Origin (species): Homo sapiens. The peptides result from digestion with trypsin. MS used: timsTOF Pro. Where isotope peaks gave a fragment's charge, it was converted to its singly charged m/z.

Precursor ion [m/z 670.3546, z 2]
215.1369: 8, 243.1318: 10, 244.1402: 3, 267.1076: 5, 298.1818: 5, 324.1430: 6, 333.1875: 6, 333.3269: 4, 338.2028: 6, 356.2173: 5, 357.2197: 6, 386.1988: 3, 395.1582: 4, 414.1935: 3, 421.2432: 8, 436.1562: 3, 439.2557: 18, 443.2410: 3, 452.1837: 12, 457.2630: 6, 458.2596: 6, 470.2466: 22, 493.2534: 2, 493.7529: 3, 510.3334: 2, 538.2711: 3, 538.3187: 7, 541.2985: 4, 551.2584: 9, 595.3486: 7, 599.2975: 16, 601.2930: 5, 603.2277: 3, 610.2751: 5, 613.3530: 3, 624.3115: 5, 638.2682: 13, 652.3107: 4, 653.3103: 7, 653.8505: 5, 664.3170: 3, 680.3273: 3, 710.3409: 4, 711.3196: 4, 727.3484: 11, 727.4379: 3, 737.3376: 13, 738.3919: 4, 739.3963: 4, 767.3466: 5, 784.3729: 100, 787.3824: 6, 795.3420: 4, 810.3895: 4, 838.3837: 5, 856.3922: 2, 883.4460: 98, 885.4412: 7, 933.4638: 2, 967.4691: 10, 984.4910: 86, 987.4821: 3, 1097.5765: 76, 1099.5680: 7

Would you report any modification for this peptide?
No modification to report.

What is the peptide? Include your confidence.
ELLTVGQEHWK
Confidence: high

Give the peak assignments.
y6	784.3729
y7	883.4460
y8	984.4910
y9	1097.5765
y3	470.2466
b4-H2O	439.2557
y4	599.2975
y5	727.3484
y8-NH3	967.4691
b2	243.1318
a2	215.1369
b5-H2O	538.3187
b6-H2O	595.3486
int HW	324.1430
y2	333.1875
b3-H2O	338.2028
b4	457.2630
b3	356.2173
y6-NH3	767.3466
int EH	267.1076
b6	613.3530

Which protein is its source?
Sorting nexin-9 (SNX9, Q9Y5X1), residues 415 to 425.

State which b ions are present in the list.
b2, b3, b4 and b6.